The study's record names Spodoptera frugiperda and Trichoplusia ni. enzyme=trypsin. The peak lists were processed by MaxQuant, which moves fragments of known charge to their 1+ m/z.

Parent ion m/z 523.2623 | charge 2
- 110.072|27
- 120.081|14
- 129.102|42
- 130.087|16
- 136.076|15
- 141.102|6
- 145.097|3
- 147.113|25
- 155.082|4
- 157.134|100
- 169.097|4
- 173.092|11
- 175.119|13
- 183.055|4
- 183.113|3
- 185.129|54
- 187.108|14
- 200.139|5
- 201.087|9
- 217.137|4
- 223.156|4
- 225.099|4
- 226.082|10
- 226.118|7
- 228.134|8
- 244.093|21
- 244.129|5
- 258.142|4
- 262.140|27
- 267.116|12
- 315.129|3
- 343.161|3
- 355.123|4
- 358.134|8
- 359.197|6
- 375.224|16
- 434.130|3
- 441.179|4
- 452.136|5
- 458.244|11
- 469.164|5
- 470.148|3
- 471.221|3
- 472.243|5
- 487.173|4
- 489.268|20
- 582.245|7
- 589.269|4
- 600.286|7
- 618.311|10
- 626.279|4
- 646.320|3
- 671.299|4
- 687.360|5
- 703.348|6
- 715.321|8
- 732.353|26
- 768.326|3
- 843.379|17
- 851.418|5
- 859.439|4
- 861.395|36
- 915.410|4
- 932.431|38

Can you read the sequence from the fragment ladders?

Precursor m/z 523.2623 at 2+ works out to 1044.510 Da neutral mass.

Reading the y ions from the C-terminus, with water plus a proton (19.018) as the start:
y1 147.113: +128.095 = K
y2 262.140: +115.027 = D
y3 375.224: +113.084 = L/I
y4 489.268: +114.044 = N
y5 618.311: +129.043 = E
y6 732.353: +114.042 = N
y7 861.395: +129.042 = E
y8 932.431: +71.036 = A
From the final y ion to the whole peptide (MH+): 113.09 = L/I

b ladder from the N-terminus, baseline proton = 1.007:
b2 185.129: +184.122 = perhaps A + L/I (order unknown)
b? 671.299: +486.170 = an unresolved gap
Remainder from the last b ion to MH+ minus water: 356.21 = an unresolved gap

The matching sequence is LAENENLDK, which has a calculated mass of 1044.509 Da. Caveat: nothing in these steps tells L from I.

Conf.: confident, 99%
Identified fragments:
y1: 147.113
y2: 262.140
y3: 375.224
y4: 489.268
y5: 618.311
y6: 732.353
y7: 861.395
y8: 932.431
b2: 185.129
b6: 671.299
y1-H2O: 129.102
y1-NH3: 130.087
y2-H2O: 244.129
y4-NH3: 472.243
y6-NH3: 715.321
y7-H2O: 843.379
y8-NH3: 915.410
a2: 157.134
internal-AE-CO: 173.092
internal-NL-CO: 200.139
internal-AE: 201.087
internal-EN-H2O: 226.082
internal-NL: 228.134
internal-EN: 244.093
internal-AEN: 315.129
internal-NLD: 343.161
internal-NEN: 358.134
internal-NENL: 471.221